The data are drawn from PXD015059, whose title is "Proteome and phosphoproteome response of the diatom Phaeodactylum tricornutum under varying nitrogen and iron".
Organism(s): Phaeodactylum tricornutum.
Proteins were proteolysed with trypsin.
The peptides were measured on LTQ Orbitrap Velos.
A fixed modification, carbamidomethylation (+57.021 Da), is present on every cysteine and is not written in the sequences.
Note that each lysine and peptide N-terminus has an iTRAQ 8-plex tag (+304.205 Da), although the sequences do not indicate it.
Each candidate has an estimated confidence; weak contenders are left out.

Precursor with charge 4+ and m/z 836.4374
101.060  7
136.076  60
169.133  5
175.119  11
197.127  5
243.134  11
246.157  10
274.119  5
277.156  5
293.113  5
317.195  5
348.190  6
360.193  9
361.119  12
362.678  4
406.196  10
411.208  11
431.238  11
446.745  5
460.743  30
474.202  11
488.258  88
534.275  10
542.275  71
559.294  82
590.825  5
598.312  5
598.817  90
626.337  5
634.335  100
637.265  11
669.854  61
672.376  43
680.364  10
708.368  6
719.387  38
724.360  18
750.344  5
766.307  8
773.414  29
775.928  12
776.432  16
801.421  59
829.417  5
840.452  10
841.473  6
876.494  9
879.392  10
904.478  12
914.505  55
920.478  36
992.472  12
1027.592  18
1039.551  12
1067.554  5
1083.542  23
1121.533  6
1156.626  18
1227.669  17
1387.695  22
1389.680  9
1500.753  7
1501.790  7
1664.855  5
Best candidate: M[Dioxidation]GAGAPVYLAAVLEYLCAEILELAGNAAR - strong
Calculated mass: 3341.7306 Da; Precursor error: -3.0 ppm; Share of listed intensity explained: 55%; Protein's organism: Phaeodactylum tricornutum; Precursor neutral mass: 3341.720 Da; Stretches of unproven order: M1-A5, P6-V7, L9-L16
Fragment ions: 136.076 imm(Y), 169.133 int. PV-CO, 175.119 y1, 197.127 int. PV, 243.134 int. LE, 246.157 y2, 277.156 int. YL, 293.113 int. EY, 317.195 y3, 348.190 int. YLA, 360.193 int. PVY, 361.119 int. CAE, 406.196 int. LEY, 431.238 y4, 474.202 int. LCAE, 488.258 y5, 542.275 y6-NH3, 559.294 y6, 672.376 y7, 724.360 b5, 801.421 y8, 914.505 y9, 920.478 b7, 1027.592 y10, 1083.542 b8, 1156.626 y11, 1227.669 y12, 1387.695 y13